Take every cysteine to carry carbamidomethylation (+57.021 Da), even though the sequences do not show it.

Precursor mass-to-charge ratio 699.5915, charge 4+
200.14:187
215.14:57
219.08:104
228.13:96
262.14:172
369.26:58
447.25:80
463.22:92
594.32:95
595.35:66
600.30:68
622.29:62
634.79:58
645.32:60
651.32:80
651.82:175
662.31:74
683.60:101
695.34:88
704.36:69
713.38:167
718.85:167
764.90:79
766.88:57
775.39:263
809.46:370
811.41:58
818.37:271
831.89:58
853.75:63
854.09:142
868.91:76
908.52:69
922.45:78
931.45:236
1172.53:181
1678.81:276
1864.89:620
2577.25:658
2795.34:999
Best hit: SMGGKEDLIWELLNQAQEHFGKDK + a sodium ion in place of a proton (+21.982 Da) (site open)
Confidence: low
Could also be: -
Precursor neutral mass: 2794.337 Da
Assignments:
mz,ion
262.14,y2 +DK
447.25,y4 +GK
594.32,y5 +F
662.31,y11²⁺
718.85,y12²⁺ +L
775.39,y13²⁺ +L
1678.81,y14 +E
1864.89,y15 +W
2577.25,y22
219.08,b2 +SM
818.37,b8
931.45,b9 +I
766.88,y13-NH3²⁺
695.34,precursor-NH3⁴⁺
2795.34,precursor
200.14,internal LN-CO
228.13,internal LN

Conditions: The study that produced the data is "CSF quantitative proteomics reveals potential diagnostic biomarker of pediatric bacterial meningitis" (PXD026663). The biological source of the sample is Homo sapiens. The protease used was trypsin. Recorded on Q Exactive. Charge deconvolution was applied to those fragments whose charge was readable.